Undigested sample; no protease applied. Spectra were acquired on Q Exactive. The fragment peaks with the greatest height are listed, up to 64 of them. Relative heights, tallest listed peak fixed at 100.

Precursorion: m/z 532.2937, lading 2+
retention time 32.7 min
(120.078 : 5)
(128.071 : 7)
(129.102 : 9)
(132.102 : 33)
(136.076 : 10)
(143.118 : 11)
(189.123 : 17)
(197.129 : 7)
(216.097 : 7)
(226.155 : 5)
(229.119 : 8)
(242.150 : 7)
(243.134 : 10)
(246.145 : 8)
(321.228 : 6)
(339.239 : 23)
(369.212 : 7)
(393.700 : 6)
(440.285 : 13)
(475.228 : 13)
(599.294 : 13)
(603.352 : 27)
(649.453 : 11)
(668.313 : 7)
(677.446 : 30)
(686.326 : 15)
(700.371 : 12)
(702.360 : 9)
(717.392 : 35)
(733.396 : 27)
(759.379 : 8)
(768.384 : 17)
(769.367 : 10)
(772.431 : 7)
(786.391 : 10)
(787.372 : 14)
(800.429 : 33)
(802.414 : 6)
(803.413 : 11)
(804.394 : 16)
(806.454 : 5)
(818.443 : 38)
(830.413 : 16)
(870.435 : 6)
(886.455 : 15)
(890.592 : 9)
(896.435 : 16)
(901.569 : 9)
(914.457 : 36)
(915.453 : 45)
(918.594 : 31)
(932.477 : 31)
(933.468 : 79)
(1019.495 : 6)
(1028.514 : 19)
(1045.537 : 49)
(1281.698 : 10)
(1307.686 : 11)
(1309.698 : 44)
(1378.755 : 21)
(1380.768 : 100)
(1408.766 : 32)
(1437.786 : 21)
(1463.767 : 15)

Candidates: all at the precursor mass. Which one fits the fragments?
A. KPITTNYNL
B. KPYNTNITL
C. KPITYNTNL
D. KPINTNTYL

Best fit: C

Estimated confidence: confident, 99%
Labelled peaks: b_8-NH3 915.45; b_7 818.44; b_6 717.39; y_1 132.10; b_7-H2O 800.43; b_8 932.48; b_5 603.35; b_3 339.24; b_4 440.29; b_6-NH3 700.37; Y immonium 136.08; y_2 246.15; y_2-NH3 229.12; b_3-H2O 321.23; b_2 226.16